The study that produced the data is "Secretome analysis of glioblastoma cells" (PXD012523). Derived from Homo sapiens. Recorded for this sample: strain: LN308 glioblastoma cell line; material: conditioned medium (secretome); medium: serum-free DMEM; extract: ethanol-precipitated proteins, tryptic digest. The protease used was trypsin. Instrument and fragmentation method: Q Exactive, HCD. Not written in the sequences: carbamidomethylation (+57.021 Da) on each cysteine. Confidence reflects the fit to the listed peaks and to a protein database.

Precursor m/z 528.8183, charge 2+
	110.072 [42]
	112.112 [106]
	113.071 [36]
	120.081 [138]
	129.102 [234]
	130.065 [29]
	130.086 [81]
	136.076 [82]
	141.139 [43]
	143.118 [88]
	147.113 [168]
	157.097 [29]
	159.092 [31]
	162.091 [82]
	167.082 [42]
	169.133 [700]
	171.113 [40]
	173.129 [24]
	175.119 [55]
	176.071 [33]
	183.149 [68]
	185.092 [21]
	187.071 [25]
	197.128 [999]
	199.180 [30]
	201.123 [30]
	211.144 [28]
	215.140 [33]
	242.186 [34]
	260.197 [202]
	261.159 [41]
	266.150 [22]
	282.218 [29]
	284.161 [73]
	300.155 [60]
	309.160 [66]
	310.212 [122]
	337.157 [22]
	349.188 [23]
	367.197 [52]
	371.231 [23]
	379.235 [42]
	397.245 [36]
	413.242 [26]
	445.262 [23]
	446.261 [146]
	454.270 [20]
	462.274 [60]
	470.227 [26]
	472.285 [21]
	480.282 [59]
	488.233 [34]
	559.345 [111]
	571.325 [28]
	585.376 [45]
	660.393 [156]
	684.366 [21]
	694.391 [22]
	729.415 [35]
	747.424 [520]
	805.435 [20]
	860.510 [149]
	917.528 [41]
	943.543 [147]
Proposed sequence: [Delta:H(2)C(2)]-LGLSTLGELK
Est. probability: 85%
Also possible: none close
Modified residues: an acetaldehyde adduct on the N-terminus
Calculated mass: 1055.6227 Da
Error: -0.6 ppm
Bond coverage: 8 of 9
Assignments: 112.11 a1, 129.10 y1-H2O, 130.09 y1-NH3, 143.12 int(GL-CO), 147.11 y1, 169.13 a2, 171.11 int(GL), 173.13 int(LS-CO), 187.07 int(GE), 197.13 b2, 201.12 int(LS), 215.14 int(TL), 242.19 y2-H2O, 260.20 y2, 282.22 a3, 300.16 int(LGE), 310.21 b3, 371.23 y3-H2O, 379.24 b4-H2O, 397.25 b4, 413.24 int(LGEL), 446.26 y4, 480.28 b5-H2O, 559.35 y5, 660.39 y6, 729.42 y7-H2O, 747.42 y7, 860.51 y8, 917.53 y9